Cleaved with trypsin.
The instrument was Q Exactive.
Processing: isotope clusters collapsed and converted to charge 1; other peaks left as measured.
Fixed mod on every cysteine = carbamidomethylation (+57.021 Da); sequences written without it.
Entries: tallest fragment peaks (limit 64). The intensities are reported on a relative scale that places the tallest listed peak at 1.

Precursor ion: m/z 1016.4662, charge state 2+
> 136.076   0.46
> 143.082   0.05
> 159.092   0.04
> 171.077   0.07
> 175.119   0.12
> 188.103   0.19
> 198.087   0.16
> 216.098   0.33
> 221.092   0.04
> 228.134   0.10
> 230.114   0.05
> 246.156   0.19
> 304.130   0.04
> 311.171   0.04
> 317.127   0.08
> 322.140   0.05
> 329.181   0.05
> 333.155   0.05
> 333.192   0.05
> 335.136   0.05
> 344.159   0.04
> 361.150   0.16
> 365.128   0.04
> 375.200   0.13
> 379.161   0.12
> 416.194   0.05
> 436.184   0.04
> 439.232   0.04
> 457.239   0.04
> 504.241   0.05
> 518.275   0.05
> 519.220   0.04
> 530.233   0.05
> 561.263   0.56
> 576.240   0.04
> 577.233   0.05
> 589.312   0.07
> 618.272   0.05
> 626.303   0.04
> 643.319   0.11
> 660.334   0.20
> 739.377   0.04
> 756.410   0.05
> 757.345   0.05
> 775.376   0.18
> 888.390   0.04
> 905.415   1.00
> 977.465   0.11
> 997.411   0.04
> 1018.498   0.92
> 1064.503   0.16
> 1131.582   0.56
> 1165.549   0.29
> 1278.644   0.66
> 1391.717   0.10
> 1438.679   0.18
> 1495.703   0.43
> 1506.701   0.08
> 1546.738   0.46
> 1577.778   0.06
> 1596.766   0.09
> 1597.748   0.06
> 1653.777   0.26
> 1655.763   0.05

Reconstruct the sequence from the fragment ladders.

The precursor sits at m/z 1016.4662 with charge 2+, so the neutral mass is 2030.918 Da.

y series read C-terminus first; origin at water plus a proton (19.018):
y1 175.119: +156.101 = R
y2 246.156: +71.037 = A
y3 375.200: +129.044 = E
y4 504.241: +129.041 = E
y5 561.263: +57.022 = G
y6 660.334: +99.071 = V
y8 905.415: +245.081 = a gap consistent with M + N
y9 1018.498: +113.083 = L/I
y10 1131.582: +113.084 = L/I
y11 1278.644: +147.062 = F
y12 1438.679: +160.035 = C(+57.02)
y13 1495.703: +57.024 = G
y15 1653.777: +158.074 = a gap consistent with A + S, or G + T
Subtracting the last y ion from MH+: 378.15 = an unresolved gap

Beginning at a proton (1.007), read the b ions from the N-terminus:
b2 216.098: +215.091 = a gap consistent with N + T, or Q + S
b3 379.161: +163.063 = Y
b4 436.184: +57.023 = G

Joining the ladders at b 436.184 and y 1495.703: 101.05 = T

Putting the steps together: [215.091]YGTGCFLL[245.081]VGEEAR. This is not a full sequence. Any L could be I.

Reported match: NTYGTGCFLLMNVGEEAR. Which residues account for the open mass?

215.091 Da is NT, whose residues add up to 215.091.
245.081 Da is MN, whose residues add up to 245.083.
Whole peptide: calculated 2030.919 Da, measured 2030.918.

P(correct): 0.99
Fragment ions: 136.08: immonium Y | 175.12: y(1) | 188.10: a(2) | 198.09: b(2)-H2O | 216.10: b(2) | 221.09: internal YG | 246.16: y(2) | 304.13: internal TYG-H2O | 322.14: internal TYG | 361.15: b(3)-H2O | 365.13: internal GCF | 375.20: y(3) | 379.16: b(3) | 436.18: b(4) | 504.24: y(4) | 519.22: b(5)-H2O | 561.26: y(5) | 576.24: b(6)-H2O | 660.33: y(6) | 757.35: y(7)-NH3 | 888.39: y(8)-NH3 | 905.42: y(8) | 997.41: b(9)-NH3 | 1018.50: y(9) | 1131.58: y(10) | 1278.64: y(11) | 1438.68: y(12) | 1495.70: y(13) | 1653.78: y(15)